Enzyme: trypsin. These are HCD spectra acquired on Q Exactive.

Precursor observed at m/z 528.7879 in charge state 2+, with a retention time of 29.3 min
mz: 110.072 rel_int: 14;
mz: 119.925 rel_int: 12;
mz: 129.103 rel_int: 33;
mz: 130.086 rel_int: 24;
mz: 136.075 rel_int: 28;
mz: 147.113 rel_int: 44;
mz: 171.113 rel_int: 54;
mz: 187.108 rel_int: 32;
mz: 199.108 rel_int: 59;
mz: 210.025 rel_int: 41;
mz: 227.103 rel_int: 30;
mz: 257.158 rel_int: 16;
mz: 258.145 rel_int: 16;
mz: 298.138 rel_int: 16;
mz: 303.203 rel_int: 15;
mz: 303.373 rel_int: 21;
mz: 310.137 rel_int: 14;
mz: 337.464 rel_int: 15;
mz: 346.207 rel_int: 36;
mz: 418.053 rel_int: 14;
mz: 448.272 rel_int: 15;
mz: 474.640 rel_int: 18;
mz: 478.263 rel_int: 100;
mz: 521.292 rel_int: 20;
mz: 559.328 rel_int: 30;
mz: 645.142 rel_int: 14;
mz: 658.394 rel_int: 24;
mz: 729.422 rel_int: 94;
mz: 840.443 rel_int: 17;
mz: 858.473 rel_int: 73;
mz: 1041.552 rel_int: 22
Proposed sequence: TPEAVNVAQK (secure)
Chemical formula: C45H77N13O16; Error: +0.1 ppm; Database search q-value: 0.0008; Precursor neutral mass: 1055.561 Da; Order taken from the database: N6-V7, A8-Q9
Ion assignments:
mz: 110.072 rel_int: 14 ann: n/a;
mz: 119.925 rel_int: 12 ann: n/a;
mz: 129.103 rel_int: 33 ann: y1-H2O;
mz: 130.086 rel_int: 24 ann: y1-NH3;
mz: 136.075 rel_int: 28 ann: n/a;
mz: 147.113 rel_int: 44 ann: y1;
mz: 171.113 rel_int: 54 ann: a2;
mz: 187.108 rel_int: 32 ann: n/a;
mz: 199.108 rel_int: 59 ann: b2;
mz: 210.025 rel_int: 41 ann: n/a;
mz: 227.103 rel_int: 30 ann: internal-PE;
mz: 257.158 rel_int: 16 ann: n/a;
mz: 258.145 rel_int: 16 ann: y2-NH3;
mz: 298.138 rel_int: 16 ann: internal-PEA;
mz: 303.203 rel_int: 15 ann: n/a;
mz: 303.373 rel_int: 21 ann: n/a;
mz: 310.137 rel_int: 14 ann: b3-H2O;
mz: 337.464 rel_int: 15 ann: n/a;
mz: 346.207 rel_int: 36 ann: y3;
mz: 418.053 rel_int: 14 ann: n/a;
mz: 448.272 rel_int: 15 ann: n/a;
mz: 474.640 rel_int: 18 ann: n/a;
mz: 478.263 rel_int: 100 ann: y9²⁺;
mz: 521.292 rel_int: 20 ann: n/a;
mz: 559.328 rel_int: 30 ann: y5;
mz: 645.142 rel_int: 14 ann: n/a;
mz: 658.394 rel_int: 24 ann: y6;
mz: 729.422 rel_int: 94 ann: y7;
mz: 840.443 rel_int: 17 ann: y8-H2O;
mz: 858.473 rel_int: 73 ann: y8;
mz: 1041.552 rel_int: 22 ann: n/a